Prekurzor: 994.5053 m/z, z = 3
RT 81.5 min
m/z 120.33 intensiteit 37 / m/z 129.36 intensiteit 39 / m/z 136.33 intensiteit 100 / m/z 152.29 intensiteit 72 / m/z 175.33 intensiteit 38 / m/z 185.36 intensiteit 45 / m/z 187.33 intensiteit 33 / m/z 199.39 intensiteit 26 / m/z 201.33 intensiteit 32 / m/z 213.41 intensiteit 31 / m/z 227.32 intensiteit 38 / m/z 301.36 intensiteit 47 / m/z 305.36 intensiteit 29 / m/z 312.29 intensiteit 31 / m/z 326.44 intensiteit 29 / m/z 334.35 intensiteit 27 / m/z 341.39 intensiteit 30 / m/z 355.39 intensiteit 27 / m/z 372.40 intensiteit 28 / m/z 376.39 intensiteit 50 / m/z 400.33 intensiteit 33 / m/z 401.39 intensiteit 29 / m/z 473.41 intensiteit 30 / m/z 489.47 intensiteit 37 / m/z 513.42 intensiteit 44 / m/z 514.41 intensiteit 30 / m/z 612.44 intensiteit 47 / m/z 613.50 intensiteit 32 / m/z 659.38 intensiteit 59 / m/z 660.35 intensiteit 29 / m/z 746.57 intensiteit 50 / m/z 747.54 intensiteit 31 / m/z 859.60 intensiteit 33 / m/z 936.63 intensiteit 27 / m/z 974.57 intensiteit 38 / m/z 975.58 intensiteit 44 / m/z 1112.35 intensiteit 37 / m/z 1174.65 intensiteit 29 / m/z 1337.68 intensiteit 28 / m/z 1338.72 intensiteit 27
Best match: IVQGDVPEVM[Oxidation]ADC[Carbamidomethyl]TIYSLDIGSLLAGTK - 90%
Error: +5.6 ppm; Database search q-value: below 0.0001; Protein: ATP-dependent Clp protease ATP-binding subunit ClpA (clpA, P0ABI1); Measured neutral mass: 2980.494 Da
Annotation: 136.33 immonium Y | 185.36 a2 | 213.41 b2 | 305.36 y3 | 341.39 b3 | 355.39 b7^2 | 376.39 y4 | 489.47 y5 | 513.42 b5 | 612.44 b6 | 746.57 y8 | 747.54 y8+i | 859.60 y9 | 974.57 y10 | 1174.65 y12 | 1337.68 y13 | 1338.72 y13+i

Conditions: The sample derives from Escherichia coli. Recorded for this sample: material: cell pellet; medium: Mueller-Hinton II broth; time: overnight culture. The peptides result from digestion with trypsin. Peptides were fragmented with HCD and the spectra were recorded on Orbitrap Fusion Lumos. MS2 resolution: low (0.5 m/z tolerance).